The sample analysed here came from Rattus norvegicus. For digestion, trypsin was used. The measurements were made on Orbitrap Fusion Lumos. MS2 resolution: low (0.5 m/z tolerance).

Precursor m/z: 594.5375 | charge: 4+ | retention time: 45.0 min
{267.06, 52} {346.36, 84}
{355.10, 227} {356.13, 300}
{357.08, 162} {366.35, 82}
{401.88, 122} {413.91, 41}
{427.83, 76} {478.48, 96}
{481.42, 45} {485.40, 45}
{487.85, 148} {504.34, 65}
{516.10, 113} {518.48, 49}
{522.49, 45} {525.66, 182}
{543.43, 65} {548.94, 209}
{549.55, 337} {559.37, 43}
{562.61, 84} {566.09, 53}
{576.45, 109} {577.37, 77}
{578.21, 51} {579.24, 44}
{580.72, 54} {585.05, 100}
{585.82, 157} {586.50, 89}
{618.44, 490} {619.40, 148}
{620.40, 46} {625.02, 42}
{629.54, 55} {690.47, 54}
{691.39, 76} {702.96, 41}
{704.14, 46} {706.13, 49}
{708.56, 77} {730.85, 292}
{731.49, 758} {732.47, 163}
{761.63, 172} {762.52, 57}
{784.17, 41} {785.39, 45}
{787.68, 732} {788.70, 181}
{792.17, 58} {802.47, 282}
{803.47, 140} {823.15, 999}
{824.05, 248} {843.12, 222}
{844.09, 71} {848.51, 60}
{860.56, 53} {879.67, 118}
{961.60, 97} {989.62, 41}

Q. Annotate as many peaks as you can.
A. 504.34 -> y4, 618.44 -> y5, 731.49 -> y6, 366.35 -> y6++, 802.47 -> y7, 401.88 -> y7++, 704.14 -> y12++, 761.63 -> y13++, 843.12 -> y14++, 562.61 -> y14+++, 691.39 -> b6, 346.36 -> b6++, 485.40 -> b8++, 730.85 -> b12++, 487.85 -> b12+++, 787.68 -> b13++, 525.66 -> b13+++, 823.15 -> b14++, 879.67 -> b15++, 619.40 -> y5 iso1, 732.47 -> y6 iso1, 803.47 -> y7 iso1

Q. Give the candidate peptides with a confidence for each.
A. GYRQDAYDGRDYIALNEDLK 99%

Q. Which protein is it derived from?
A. RT1 class I histocompatibility antigen, AA alpha chain (P16391), residues 136 to 155 (shared; other genes: 15).

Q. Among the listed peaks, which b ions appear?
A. b6, b8, b12, b13, b14 and b15.

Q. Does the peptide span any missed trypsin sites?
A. 2: after R3 and R10.

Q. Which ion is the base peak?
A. Assignment for m/z 823.15: b14++, i.e. the first 14 residues (GYRQDAYDGRDYIA), charge 2+.